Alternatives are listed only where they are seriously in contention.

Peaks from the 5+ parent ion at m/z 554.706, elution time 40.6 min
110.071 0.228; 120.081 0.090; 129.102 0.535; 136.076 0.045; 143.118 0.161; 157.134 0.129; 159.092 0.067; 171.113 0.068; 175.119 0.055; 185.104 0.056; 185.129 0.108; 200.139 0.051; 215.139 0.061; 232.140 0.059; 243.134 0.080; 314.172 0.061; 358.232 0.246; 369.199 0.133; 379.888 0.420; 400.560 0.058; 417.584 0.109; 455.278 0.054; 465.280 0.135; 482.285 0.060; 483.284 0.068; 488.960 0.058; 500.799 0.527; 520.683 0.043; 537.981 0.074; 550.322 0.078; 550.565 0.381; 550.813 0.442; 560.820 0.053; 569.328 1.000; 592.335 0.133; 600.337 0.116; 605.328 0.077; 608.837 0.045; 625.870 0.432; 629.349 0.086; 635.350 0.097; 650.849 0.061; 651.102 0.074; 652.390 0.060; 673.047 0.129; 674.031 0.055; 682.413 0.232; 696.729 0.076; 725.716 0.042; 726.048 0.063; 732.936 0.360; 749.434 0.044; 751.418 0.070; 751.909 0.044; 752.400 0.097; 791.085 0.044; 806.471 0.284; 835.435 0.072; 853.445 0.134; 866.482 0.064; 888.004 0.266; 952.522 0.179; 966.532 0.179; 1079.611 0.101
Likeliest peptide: AVTKEWDEWKALLPHVDVGLLHGR - high
Mods: none
Molecular formula: C128H197N35O34
Matched intensity: 18%
Bond coverage: 10 of 23
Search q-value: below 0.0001
Taxon: Akkermansia muciniphila
Order taken from the database: A1-V2, T3-L13, P14-H15, D17-V18
Interpreted peaks: y1 +R (175.119); y2 +G (232.140); y3 +H (369.199); y3^2 (185.104); y4 +L (482.285); y6 +GL (652.390); y8 +DV (866.482); y9^2 +V (483.284); y11^2 +PH (600.337); y11^3 (400.560); y22^5 (520.683); b2 +AV (171.113); b16^2 (952.522); b16^3 (635.350); b19^3 +DVG (725.716); a2 (143.118); imm(H) (110.071); imm(W) (159.092); b19^3+i (726.048)
Apparently also in the isolation window: KALEYFTLIHAVDSLRLAR (4+, m/z 554.82): b2 (200.139); b5 (605.328); b6 (752.400); b7 (853.445); b8 (966.532); b9 (1079.611)

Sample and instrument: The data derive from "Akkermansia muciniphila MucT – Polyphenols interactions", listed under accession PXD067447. Material from Akkermansia muciniphila ATCC BAA-835 was analysed. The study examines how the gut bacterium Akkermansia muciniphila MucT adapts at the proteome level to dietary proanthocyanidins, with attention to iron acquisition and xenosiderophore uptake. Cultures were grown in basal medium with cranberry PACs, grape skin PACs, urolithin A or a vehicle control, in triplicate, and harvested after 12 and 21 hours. Experimental condition: strain: MucT (ATCC BAA-835); material: cells; medium: basal medium; treatment: vehicle control; time: 12 h. The protease used was trypsin. Setup: Orbitrap Exploris 480, HCD.